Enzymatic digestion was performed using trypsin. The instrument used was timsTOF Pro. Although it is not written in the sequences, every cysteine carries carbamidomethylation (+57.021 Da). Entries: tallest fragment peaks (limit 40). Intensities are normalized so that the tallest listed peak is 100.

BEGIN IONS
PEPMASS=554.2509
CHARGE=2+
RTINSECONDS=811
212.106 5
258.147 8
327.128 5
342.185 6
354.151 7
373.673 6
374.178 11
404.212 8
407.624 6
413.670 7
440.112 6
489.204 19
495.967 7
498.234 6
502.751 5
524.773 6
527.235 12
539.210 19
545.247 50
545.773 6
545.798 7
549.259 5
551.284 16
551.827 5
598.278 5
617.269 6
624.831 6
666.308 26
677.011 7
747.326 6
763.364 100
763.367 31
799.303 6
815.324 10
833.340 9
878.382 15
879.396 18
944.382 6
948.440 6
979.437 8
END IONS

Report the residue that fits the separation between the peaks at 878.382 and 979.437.
With a residue mass of 101.048, threonine (T) matches the gap of 101.055.

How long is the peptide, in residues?
It contains 9 residues.

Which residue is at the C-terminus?
Lysine [K].

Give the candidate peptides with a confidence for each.
#1 QTDPDFEQK	secure, 99%

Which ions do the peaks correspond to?
mz,ion
763.36,y6+
545.25,p-H2O++
666.31,y5+
539.21,b5-H2O+
551.28,y4+
878.38,y7+
815.32,b7-H2O+
833.34,b7+
404.21,y3+
979.44,y8+
258.15,y2-NH3+
373.67,y6-NH3++
944.38,b8-NH3+
327.13,b3-H2O+
212.11,b2-H2O+

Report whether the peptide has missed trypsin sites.
None were missed.

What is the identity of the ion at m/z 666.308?
The ion observed at m/z 666.308 is y5+. It represents the last 5 residues (DFEQK), charge 1+.

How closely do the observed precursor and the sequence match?
Theoretical m/z = 554.2513, thus error = -0.7 ppm.

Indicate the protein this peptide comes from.
Histidinol dehydrogenase (hisD, Q57F99), residues 7 to 15.